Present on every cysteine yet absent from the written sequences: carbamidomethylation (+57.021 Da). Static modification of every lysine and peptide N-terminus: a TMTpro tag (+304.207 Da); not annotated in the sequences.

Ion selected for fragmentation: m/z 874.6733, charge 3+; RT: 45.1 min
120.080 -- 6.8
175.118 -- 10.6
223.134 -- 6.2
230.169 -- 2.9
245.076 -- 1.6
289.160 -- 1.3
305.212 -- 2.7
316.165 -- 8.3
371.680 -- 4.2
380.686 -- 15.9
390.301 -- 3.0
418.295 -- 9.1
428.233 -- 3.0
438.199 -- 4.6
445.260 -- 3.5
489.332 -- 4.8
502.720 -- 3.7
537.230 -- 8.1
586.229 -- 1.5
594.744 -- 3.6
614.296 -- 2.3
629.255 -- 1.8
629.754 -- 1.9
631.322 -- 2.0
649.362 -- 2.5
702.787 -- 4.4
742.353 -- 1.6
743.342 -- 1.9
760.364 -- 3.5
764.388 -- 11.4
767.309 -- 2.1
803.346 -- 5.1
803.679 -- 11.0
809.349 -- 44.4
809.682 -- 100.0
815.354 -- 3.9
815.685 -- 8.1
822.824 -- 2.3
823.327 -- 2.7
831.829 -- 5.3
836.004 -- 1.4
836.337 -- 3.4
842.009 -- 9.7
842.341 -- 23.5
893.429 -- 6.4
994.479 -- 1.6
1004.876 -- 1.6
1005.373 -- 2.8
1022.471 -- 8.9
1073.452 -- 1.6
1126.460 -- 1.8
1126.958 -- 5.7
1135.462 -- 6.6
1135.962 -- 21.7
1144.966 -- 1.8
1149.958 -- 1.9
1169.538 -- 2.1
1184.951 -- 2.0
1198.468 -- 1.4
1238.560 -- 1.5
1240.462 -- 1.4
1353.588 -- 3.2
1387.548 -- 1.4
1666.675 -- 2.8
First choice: IACDEEFS(+79.97)DS(+79.97)EDEGEGGRR, probability 90%
Mods: phosphorylation on S8 and phosphorylation on S10
Calculated monoisotopic mass: 2620.9951 Da
Precursor error: +1.1 ppm
Explained intensity: 41%
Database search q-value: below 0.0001
Neutral mass: 2620.998 Da
Order not shown by the fragments: S8-S10, G14-E15, G16-R18
Labelled peaks: 120.08 -> immonium F; 175.12 -> y1; 223.13 -> y4++; 305.21 -> intact tag; 316.17 -> y6++; 371.68 -> y7-H2O++; 380.69 -> y7++; 390.30 -> a1; 418.30 -> b1; 428.23 -> y4-NH3; 438.20 -> y8++; 445.26 -> y4; 489.33 -> b2; 502.72 -> y9++; 537.23 -> y10-H3PO4++; 594.74 -> y11-H3PO4++; 614.30 -> y6-NH3; 631.32 -> y6; 649.36 -> b3; 742.35 -> y7-H2O; 743.34 -> y7-NH3; 760.36 -> y7; 764.39 -> b4; 842.01 -> parent-H3PO4+++; 842.34 -> parent-H3PO4+++ isotope; 893.43 -> b5; 994.48 -> a6; 1022.47 -> b6; 1073.45 -> y10-H3PO4; 1169.54 -> b7; 1238.56 -> b8-H3PO4; 1353.59 -> b9-H3PO4

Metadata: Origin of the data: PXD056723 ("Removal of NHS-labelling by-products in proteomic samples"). Species in the dataset: Homo sapiens and Bos taurus. The proteins underwent trypsin digestion. Spectra were acquired by HCD fragmentation; the instrument was Orbitrap Ascend.